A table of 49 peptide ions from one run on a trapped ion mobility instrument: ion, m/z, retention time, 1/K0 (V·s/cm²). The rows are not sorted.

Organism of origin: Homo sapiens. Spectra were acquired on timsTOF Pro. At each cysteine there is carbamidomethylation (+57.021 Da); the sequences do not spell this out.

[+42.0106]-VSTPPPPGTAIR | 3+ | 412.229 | 35.0 min | 0.788
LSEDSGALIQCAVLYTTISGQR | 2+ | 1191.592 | 85.5 min | 1.262
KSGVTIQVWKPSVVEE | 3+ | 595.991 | 57.5 min | 0.801
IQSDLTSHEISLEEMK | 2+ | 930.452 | 53.8 min | 1.127
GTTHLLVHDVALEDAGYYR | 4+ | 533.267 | 54.6 min | 0.857
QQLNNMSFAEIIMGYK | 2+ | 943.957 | 90.6 min | 1.132
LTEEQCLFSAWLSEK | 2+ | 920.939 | 86.6 min | 1.123
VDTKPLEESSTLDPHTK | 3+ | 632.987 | 35.2 min | 0.950
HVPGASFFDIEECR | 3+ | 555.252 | 59.9 min | 0.872
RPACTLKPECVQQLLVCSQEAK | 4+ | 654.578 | 54.9 min | 0.941
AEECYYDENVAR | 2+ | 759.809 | 34.2 min | 0.998
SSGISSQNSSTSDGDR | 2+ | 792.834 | 14.3 min | 0.990
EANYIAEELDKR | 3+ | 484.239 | 44.0 min | 0.795
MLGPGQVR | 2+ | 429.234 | 32.6 min | 0.789
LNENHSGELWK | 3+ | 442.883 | 29.2 min | 0.786
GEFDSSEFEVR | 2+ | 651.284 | 51.7 min | 0.951
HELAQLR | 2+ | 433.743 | 19.1 min | 0.810
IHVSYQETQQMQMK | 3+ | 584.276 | 38.0 min | 0.801
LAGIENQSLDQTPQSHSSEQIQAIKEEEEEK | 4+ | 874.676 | 50.3 min | 1.072
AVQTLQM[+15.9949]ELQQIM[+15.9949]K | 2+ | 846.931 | 62.9 min | 1.084
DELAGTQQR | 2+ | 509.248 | 17.7 min | 0.832
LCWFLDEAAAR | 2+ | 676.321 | 73.5 min | 0.957
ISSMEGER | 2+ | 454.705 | 15.9 min | 0.822
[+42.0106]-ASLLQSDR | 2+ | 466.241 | 52.2 min | 0.835
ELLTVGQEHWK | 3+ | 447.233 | 45.5 min | 0.782
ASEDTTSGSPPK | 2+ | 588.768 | 11.3 min | 0.875
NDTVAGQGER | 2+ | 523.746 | 33.1 min | 0.861
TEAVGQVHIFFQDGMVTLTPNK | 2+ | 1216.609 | 79.7 min | 1.321
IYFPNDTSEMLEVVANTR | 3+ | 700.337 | 90.2 min | 0.960
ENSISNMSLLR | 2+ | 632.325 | 54.0 min | 0.958
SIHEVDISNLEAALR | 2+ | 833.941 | 70.0 min | 1.078
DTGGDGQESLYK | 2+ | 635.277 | 27.6 min | 0.925
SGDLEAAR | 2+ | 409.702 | 12.8 min | 0.769
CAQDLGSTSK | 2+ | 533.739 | 12.2 min | 0.824
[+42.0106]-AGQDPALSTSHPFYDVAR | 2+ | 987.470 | 62.5 min | 1.144
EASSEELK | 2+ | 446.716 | 8.3 min | 0.810
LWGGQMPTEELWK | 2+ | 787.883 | 75.9 min | 1.027
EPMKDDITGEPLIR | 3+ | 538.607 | 49.3 min | 0.867
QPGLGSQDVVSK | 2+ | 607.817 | 31.7 min | 0.909
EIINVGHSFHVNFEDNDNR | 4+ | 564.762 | 57.6 min | 0.882
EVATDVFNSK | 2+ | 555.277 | 39.2 min | 0.877
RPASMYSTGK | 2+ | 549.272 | 10.0 min | 0.828
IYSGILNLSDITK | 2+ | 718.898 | 77.0 min | 1.027
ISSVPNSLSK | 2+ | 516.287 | 30.8 min | 0.848
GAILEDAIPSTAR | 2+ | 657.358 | 54.9 min | 0.947
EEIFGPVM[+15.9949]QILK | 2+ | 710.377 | 78.5 min | 0.997
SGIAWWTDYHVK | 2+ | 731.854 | 62.5 min | 0.996
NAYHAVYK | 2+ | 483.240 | 13.0 min | 0.813
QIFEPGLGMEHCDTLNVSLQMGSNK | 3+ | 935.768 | 74.9 min | 1.033